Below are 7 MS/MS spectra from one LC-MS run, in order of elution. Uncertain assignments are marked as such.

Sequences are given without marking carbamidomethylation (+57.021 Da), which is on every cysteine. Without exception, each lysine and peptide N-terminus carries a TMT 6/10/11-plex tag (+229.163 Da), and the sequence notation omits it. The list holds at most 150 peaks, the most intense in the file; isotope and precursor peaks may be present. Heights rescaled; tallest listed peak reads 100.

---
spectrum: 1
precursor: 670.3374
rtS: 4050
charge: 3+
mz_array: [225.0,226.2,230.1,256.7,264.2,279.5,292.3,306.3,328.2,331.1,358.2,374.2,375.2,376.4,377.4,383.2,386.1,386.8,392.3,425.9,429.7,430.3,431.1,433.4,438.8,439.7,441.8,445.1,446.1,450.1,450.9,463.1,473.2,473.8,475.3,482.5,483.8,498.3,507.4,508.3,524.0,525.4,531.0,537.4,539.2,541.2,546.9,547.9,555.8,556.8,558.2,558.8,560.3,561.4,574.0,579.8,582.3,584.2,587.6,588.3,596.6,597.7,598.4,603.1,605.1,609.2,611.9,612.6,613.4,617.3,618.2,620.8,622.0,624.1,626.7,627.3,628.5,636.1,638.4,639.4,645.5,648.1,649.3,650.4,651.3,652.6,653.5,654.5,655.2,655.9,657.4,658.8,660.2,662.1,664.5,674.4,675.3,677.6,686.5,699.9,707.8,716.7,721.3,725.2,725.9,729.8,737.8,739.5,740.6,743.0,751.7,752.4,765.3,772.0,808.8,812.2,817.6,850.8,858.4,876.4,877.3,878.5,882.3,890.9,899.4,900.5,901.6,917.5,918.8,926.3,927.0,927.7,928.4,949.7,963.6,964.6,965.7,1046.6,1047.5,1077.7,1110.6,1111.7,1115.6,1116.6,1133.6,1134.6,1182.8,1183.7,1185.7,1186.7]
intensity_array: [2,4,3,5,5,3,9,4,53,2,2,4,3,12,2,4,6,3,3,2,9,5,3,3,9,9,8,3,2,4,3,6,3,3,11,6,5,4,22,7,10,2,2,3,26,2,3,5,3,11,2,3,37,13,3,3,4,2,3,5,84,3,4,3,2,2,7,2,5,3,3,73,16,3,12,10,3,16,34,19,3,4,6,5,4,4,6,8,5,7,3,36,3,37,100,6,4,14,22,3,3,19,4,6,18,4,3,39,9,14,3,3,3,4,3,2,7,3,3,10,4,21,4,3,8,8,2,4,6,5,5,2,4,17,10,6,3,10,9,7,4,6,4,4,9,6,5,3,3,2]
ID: TNDNPQFSHTMMK
Confidence in the match: 98%
Other possibilities: n/a
PTMs: only the fixed ones
Calculated monoisotopic mass: 2007.9912 Da
Error: -0.4 ppm
Backbone bonds with an ion: 9 of 12
Taxon: Paratrimastix pyriformis
Neutral mass: 2007.990 Da
Identified fragments: y(1) = 376.4; y(1)+i = 377.4; y(5)^2 = 438.8; y(2) = 507.4; y(2)+i = 508.3; b(7)^2 = 524.0; b(3) = 560.3; b(3)+i = 561.4; b(9)^2 = 636.1; y(3) = 638.4; precursor-H2O^3 = 664.5; b(4) = 674.4; b(10)-H2O^2 = 677.6; b(10)^2 = 686.5; y(10)^2 = 725.9; y(4) = 739.5; y(4)+i = 740.6; b(11)-H2O^2 = 743.0; y(5) = 876.4; y(5)+i = 877.3; b(6) = 899.4; y(6) = 963.6; y(6)+i = 964.6; b(7) = 1046.6; y(7) = 1110.6; b(8) = 1133.6; b(8)+i = 1134.6

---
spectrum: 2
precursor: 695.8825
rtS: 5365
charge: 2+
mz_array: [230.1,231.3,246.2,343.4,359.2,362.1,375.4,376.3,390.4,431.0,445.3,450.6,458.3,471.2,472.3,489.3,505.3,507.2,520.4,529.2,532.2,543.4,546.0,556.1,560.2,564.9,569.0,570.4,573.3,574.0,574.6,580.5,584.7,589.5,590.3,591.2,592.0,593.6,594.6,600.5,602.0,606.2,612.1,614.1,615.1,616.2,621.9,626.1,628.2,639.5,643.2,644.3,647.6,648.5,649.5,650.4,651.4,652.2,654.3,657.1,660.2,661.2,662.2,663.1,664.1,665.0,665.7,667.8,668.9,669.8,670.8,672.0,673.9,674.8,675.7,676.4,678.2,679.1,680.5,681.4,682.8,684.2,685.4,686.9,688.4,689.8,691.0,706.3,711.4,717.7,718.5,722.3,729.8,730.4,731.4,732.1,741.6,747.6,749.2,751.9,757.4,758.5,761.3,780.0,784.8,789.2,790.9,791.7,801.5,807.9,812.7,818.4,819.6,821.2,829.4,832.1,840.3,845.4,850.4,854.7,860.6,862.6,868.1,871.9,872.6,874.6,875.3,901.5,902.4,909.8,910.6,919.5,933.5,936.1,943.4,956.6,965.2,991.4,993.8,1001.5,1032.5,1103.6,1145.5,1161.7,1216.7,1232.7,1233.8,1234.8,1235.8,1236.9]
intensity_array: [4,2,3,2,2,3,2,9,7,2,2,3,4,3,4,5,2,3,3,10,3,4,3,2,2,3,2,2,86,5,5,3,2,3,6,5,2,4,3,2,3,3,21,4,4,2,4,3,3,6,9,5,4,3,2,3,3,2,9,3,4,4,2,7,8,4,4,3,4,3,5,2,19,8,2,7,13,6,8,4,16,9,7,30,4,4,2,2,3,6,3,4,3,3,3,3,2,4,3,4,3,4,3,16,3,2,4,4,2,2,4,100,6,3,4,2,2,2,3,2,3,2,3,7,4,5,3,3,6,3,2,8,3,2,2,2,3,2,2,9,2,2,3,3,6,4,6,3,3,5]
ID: CVTLDTPSLR
Confidence in the match: 90%
Other possibilities: n/a
PTMs: only the fixed ones
Calculated monoisotopic mass: 1389.7489 Da
Error: +1.1 ppm
Backbone bonds with an ion: 7 of 9
Taxon: Paratrimastix pyriformis
Neutral mass: 1389.750 Da
Identified fragments: b(2)-H2O = 471.2; y(4) = 472.3; b(2) = 489.3; y(5) = 573.3; b(3) = 590.3; b(4)-H2O = 685.4; precursor-H2O^2 = 686.9; y(6) = 688.4; b(5) = 818.4; b(6) = 919.5; y(9) = 1001.5; b(8) = 1103.6

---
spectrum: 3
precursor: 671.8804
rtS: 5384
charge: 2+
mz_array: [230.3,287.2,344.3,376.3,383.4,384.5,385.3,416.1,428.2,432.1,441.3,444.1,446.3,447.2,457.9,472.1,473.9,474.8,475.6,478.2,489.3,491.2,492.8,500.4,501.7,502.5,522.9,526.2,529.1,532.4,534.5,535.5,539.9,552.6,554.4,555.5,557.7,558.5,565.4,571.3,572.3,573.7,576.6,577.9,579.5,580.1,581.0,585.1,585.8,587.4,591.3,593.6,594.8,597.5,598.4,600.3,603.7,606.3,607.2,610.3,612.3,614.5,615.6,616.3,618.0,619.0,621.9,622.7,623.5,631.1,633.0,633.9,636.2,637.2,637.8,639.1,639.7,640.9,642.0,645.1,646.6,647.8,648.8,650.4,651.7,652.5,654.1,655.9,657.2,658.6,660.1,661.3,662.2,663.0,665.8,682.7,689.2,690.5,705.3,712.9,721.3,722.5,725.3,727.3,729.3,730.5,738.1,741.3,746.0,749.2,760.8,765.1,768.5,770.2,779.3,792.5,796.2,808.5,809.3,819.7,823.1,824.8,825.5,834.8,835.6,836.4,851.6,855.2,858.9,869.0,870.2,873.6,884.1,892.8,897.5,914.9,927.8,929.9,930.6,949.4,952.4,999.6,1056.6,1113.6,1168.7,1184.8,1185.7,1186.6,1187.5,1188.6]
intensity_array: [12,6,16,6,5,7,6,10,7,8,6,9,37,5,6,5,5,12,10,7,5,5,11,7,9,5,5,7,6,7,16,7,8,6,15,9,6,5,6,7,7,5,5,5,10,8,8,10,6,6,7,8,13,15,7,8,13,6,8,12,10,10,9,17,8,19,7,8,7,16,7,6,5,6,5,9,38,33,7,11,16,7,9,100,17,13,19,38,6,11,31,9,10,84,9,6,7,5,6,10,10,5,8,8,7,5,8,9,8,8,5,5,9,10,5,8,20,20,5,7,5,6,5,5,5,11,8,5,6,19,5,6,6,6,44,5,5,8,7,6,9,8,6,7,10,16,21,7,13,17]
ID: GGPLDVEGTLR
Confidence in the match: 40%
Other possibilities: n/a
Neutral mass: 1341.746 Da
Identified fragments: b(1) = 287.2; b(2) = 344.3; b(3) = 441.3; y(4) = 446.3; y(4)+i = 447.2; b(4) = 554.4; precursor-H2O^2 = 663.0; b(6) = 768.5; b(7) = 897.5; y(9) = 999.6; y(10) = 1056.6; b(10) = 1168.7

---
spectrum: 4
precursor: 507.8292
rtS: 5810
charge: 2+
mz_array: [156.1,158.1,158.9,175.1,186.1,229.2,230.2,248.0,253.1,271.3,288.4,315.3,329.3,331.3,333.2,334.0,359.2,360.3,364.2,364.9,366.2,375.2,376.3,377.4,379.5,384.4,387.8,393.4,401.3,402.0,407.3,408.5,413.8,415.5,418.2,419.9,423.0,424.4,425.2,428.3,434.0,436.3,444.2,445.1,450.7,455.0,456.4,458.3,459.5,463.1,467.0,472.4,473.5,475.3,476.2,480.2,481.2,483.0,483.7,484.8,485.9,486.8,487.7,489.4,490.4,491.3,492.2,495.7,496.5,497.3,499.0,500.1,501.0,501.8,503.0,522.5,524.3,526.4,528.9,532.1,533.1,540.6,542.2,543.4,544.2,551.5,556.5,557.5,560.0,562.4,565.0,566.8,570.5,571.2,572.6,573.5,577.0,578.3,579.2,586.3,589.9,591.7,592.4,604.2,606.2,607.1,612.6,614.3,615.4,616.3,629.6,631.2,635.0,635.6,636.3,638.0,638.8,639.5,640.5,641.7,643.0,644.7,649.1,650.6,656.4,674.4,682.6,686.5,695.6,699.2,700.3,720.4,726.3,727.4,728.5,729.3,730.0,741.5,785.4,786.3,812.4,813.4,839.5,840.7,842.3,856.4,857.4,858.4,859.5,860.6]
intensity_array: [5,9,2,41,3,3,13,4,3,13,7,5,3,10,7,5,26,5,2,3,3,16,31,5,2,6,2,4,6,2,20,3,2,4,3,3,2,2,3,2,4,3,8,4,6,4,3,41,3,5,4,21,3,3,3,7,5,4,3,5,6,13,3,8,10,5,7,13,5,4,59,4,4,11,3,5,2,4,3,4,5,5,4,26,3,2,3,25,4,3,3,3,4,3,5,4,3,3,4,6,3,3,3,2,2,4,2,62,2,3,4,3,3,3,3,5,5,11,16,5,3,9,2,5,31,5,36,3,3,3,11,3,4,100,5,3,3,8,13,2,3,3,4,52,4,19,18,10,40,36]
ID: ALEAILR
Confidence in the match: 40%
Other possibilities: EALLALR (confidence 5%); ELALALR (confidence 5%)
The evidence is split between these peptides.
Neutral mass: 1013.644 Da
Identified fragments (first sequence): y(1)-NH3 = 158.1; y(1) = 175.1; y(3) = 401.3; y(4) = 472.4; y(4)+i = 473.5; precursor-H2O^2 = 499.0; b(3) = 543.4; b(3)+i = 544.2; b(4) = 614.3; b(4)+i = 615.4; b(5) = 727.4; b(5)+i = 728.5; b(6) = 840.7

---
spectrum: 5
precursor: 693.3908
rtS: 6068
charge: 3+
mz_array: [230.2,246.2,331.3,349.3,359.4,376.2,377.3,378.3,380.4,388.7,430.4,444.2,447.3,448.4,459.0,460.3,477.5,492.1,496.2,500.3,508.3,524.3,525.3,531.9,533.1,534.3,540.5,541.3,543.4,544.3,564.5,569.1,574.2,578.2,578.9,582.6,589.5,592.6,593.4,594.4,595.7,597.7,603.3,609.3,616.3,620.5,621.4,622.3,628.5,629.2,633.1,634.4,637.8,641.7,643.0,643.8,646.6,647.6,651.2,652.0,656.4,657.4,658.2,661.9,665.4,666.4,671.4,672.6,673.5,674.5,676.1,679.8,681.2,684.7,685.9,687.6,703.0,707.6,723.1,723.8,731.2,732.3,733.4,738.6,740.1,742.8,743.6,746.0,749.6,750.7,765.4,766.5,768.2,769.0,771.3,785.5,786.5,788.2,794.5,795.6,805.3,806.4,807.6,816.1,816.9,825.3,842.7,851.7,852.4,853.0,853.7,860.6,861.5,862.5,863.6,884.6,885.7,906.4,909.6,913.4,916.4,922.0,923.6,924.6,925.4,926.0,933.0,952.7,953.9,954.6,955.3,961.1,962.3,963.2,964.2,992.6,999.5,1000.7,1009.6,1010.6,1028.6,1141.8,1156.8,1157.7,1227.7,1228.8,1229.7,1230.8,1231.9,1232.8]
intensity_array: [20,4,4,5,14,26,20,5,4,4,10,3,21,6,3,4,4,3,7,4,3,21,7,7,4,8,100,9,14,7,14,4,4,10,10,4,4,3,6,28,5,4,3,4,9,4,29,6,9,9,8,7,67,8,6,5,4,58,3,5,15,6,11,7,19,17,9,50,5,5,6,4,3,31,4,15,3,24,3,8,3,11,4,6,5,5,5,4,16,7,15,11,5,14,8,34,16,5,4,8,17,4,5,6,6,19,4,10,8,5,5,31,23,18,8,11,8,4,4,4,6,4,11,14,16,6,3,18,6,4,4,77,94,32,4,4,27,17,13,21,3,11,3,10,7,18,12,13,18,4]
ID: EALLEVDREEAFAK
Confidence in the match: 99%
Other possibilities: n/a
PTMs: only the fixed ones
Calculated monoisotopic mass: 2077.1461 Da
Error: +2.1 ppm
Backbone bonds with an ion: 12 of 13
Taxon: Paratrimastix pyriformis
Neutral mass: 2077.151 Da
Identified fragments: y(1) = 376.2; y(2) = 447.3; y(2)+i = 448.4; y(7)^2 = 540.5; b(3) = 543.4; b(3)+i = 544.3; b(8)^2 = 578.2; y(3) = 594.4; y(9)^2 = 647.6; b(4) = 656.4; b(4)+i = 657.4; y(4) = 665.4; precursor-H2O^3 = 687.6; b(10)^2 = 707.6; b(5) = 785.5; b(5)+i = 786.5; y(5) = 794.5; y(13)^2 = 860.6; b(6) = 884.6; b(6)+i = 885.7; y(6) = 923.6; b(7) = 999.5; b(7)+i = 1000.7

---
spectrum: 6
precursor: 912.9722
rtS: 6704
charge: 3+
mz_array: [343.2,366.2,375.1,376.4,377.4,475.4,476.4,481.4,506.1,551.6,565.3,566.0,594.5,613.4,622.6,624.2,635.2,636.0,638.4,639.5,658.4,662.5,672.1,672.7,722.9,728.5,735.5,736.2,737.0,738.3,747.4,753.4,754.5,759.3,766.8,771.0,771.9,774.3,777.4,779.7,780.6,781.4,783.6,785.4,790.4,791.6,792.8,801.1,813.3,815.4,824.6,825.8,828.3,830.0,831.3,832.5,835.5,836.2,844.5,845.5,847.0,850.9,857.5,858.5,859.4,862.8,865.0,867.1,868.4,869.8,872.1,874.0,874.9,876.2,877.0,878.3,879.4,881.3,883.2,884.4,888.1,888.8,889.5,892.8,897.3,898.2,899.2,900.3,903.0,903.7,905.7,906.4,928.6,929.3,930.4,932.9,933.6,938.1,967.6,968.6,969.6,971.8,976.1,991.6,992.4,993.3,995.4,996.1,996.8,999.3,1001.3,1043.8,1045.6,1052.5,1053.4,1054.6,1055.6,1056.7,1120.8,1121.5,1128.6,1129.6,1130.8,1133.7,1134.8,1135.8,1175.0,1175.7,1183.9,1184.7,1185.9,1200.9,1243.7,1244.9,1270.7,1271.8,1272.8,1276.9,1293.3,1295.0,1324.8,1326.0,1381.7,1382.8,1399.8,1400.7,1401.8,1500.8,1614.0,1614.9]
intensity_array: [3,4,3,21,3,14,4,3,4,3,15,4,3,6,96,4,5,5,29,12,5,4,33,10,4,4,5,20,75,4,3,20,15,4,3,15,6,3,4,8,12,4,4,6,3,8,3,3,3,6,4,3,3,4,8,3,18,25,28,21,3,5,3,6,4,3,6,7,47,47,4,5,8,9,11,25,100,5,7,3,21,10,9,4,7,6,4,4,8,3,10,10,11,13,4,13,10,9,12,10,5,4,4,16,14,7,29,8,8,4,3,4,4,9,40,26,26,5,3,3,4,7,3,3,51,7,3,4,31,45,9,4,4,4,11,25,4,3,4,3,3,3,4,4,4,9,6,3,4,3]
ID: no peptide assigned
Neutral mass: 2735.895 Da

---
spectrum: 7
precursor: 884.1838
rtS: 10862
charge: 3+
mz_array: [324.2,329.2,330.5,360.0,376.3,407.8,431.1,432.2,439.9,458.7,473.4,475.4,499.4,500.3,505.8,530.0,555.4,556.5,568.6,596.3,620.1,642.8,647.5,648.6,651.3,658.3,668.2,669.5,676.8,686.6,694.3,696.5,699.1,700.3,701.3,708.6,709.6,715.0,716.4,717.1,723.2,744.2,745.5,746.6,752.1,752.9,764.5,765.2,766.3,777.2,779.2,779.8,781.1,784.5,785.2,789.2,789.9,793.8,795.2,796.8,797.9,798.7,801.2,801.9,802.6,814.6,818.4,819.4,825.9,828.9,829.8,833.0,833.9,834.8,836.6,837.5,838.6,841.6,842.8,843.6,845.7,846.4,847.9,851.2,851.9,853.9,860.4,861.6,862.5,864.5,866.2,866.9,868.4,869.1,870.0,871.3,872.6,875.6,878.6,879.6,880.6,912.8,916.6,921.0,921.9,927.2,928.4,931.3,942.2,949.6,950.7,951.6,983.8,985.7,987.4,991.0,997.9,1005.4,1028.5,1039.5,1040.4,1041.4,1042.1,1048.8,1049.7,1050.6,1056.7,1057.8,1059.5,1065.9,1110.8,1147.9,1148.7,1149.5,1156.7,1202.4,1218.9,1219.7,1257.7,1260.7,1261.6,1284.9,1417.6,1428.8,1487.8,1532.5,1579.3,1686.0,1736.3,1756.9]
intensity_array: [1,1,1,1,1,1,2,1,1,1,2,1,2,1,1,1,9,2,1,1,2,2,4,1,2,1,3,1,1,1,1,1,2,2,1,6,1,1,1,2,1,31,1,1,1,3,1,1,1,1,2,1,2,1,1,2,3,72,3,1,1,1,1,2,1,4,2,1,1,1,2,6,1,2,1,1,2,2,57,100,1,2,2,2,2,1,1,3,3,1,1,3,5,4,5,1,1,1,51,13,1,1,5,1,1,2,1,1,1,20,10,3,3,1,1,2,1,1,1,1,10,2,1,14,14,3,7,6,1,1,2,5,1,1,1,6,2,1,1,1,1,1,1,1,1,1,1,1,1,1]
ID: no reliable match
Neutral mass: 2649.530 Da

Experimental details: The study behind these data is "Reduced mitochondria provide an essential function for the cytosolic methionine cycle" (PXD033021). Taxonomy: Paratrimastix pyriformis. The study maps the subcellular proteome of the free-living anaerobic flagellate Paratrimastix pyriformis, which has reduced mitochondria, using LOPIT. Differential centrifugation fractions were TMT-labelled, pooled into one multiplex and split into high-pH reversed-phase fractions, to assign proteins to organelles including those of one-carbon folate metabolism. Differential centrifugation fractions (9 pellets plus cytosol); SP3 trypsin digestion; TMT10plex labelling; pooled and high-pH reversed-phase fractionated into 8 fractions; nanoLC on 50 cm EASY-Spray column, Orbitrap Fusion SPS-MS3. Sample conditions: material: cells; tmt channels: differential centrifugation subcellular fractions (LOPIT). Cleavage enzyme: trypsin. MS/MS on Orbitrap Fusion, fragmentation by CID. Fragment tolerance: 0.5 m/z.